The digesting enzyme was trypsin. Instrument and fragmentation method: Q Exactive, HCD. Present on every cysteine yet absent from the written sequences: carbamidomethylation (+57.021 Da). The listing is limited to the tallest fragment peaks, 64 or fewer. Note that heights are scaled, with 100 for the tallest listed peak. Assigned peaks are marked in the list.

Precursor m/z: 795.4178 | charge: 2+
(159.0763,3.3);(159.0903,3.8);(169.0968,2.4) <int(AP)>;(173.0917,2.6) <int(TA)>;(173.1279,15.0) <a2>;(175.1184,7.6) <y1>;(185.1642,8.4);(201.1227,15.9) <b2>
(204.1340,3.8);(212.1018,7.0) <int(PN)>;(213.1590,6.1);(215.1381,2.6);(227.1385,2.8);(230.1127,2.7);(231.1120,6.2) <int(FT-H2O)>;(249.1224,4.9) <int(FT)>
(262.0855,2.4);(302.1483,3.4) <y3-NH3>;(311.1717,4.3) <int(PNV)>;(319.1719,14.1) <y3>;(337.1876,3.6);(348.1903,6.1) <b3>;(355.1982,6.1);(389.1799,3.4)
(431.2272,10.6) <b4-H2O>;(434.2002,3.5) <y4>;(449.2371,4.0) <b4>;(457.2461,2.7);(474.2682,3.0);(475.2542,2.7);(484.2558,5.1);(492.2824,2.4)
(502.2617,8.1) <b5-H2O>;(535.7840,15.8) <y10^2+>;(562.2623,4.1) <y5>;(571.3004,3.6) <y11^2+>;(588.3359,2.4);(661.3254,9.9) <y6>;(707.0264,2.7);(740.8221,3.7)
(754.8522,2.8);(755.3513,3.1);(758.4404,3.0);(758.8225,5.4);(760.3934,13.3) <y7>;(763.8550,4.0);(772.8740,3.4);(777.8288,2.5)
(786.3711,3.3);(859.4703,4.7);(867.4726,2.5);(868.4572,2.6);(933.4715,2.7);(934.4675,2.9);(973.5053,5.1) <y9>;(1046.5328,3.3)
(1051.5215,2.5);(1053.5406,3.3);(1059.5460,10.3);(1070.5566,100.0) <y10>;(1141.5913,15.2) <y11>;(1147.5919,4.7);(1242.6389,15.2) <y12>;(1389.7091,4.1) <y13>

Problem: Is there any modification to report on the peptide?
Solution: No modifications to list.

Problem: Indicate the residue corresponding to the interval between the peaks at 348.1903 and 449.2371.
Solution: The separation is 101.0468, consistent with threonine (T) at residue mass 101.0477.

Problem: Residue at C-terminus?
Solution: Arginine (R).

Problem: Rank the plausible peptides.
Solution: SLFTAPNVVVQDGSR
Conf.: confident, 99%
Could also be: none

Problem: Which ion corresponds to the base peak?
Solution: Ion y10 is the peak at m/z 1070.5566: the last 10 residues (PNVVVQDGSR), charge 1+.

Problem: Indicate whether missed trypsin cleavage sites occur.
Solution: No missed cleavages.

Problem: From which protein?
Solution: Glucan endo-1,3-beta-glucosidase, basic vacuolar isoform GGIB50 (P23546, Nicotiana tabacum), residues 228 to 242; it is shared, with other genes numbering 4.

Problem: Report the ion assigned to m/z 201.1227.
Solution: The peak at m/z 201.1227 belongs to b2, i.e. the first 2 residues (SL), charge 1+.